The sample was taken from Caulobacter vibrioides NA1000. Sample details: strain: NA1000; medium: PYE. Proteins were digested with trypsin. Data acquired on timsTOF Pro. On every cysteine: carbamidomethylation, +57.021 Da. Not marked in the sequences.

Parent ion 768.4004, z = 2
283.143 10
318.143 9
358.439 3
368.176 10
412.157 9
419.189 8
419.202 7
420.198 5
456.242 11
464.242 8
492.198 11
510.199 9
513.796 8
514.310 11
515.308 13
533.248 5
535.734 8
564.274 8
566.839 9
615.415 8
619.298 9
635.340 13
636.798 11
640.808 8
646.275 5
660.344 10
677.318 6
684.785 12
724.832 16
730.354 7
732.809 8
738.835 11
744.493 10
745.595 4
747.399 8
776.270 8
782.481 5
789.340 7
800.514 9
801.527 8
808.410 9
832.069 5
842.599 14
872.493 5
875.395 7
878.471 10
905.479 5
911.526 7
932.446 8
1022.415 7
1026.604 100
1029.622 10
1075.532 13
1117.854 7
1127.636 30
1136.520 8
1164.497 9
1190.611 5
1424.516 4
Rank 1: TFCTPEANTLILR (0.90)
Calculated monoisotopic mass: 1534.7814 Da
Precursor error: +3.2 ppm
Explained intensity: 32%
Bond coverage: 4 of 12
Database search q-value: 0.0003
Species: Caulobacter vibrioides
Observed mass: 1534.786 Da
Identified fragments: y9 = 1026.604; y10 = 1127.636; y11-18^2 = 635.340; b4-18 = 492.198; b4 = 510.199; y5 = 615.415; y9^2 = 513.796; y8-18 = 911.526; b9 = 1022.415; y7-18 = 782.481